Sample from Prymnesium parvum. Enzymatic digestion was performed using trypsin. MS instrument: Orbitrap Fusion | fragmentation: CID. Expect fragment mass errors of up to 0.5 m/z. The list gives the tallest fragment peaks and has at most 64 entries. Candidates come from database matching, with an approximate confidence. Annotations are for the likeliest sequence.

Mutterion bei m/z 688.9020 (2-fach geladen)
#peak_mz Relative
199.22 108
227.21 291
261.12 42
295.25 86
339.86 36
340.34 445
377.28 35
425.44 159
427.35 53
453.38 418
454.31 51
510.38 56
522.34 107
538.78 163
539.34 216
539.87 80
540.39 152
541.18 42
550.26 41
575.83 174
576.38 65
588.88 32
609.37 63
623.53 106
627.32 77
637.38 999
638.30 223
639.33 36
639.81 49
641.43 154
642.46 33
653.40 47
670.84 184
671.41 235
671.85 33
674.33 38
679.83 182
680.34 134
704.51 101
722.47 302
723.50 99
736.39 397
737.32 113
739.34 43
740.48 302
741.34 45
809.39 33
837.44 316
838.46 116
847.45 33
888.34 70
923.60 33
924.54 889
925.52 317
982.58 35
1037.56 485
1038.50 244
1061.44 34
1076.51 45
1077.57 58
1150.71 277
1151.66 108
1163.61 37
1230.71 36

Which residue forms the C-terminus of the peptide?
K (lysine).

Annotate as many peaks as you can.
377.28: y3+ +TEK, 637.38: y5+ +PY, 736.39: y6+ +V, 837.44: y7+ +T, 924.54: y8+ +S, 1037.56: y9+ +I, 1150.71: y10+ +I, 575.83: y10++, 227.21: b2+ +LL, 340.34: b3+ +I, 453.38: b4+ +I, 641.43: b6+ +ST, 740.48: b7+ +V, 1230.71: b11+, 522.34: b5-H2O+, 722.47: b7-H2O+, 982.58: b9-H2O+, 199.22: a2+, 425.44: a4+, 540.39: b5+ or y4+, 623.53: y11-H2O++ or b6-H2O+, 679.83: parent-H2O++, 454.31: b4+ M+1, 638.30: y5+ M+1, 642.46: b6+ M+1, 723.50: b7-H2O+ M+1, 737.32: y6+ M+1, 741.34: b7+ M+1, 838.46: y7+ M+1, 925.52: y8+ M+1, 1038.50: y9+ M+1, 1151.66: y10+ M+1

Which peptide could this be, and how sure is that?
LLIISTVPYTEK - very strong

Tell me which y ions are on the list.
y3, y5, y6, y7, y8, y9 and y10.

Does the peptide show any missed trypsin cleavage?
Count: 0.